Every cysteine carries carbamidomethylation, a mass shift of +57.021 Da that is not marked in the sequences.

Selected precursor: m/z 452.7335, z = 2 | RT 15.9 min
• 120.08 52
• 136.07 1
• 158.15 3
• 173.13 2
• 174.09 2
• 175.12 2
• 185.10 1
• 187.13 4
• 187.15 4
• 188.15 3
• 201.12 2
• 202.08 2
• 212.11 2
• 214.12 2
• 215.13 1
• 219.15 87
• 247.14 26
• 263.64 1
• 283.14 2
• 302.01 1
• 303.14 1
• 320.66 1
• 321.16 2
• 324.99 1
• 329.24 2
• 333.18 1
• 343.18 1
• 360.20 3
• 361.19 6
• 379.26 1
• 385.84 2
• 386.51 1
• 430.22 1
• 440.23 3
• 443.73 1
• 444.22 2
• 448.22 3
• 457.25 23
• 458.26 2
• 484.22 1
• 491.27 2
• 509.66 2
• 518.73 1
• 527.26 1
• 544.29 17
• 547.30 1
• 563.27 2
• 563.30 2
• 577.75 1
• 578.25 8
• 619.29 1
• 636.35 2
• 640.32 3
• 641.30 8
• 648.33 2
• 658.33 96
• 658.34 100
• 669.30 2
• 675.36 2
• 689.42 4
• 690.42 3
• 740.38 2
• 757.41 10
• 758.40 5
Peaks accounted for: 175.12 [y1]; 360.20 [y3]; 457.25 [y4]; 544.29 [y5]; 658.33 [y6]; 757.41 [y7]; 247.14 [b2]; 361.19 [b3]; 448.22 [b4]; 440.23 [y4-NH3]; 263.64 [y5-H2O 2+]; 640.32 [y6-H2O]; 321.16 [y6-NH3 2+]; 740.38 [y7-NH3]; 343.18 [b3-H2O]; 430.22 [b4-H2O]; 527.26 [b5-H2O]; 641.30 [b6-H2O]; 219.15 [a2]; 443.73 [parent-H2O 2+]; 444.22 [parent-NH3 2+]; 174.09 [internal NS-CO]; 202.08 [internal NS]; 212.11 [internal PN]; 214.12 [internal VN]; 283.14 [internal PNA]; 120.08 [immonium F]
Candidate: FVNSPNAR
P(correct): 98%
PTMs: none | Calculated monoisotopic mass: 903.4563 Da | Explained intensity: 68% | Bond coverage: 6 of 7 | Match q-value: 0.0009 | Neutral mass: 903.452 Da | Order taken from the database: N6-A7

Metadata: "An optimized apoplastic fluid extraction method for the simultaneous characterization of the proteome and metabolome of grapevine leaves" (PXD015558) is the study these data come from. The biological material was derived from Vitis vinifera. Sample conditions: material: leaf apoplastic fluid; extract: apoplastic proteins, methanol/ammonium acetate precipitated, in-gel trypsin digest. The digestion used trypsin. The mass spectrometer used for acquisition was TripleTOF 6600.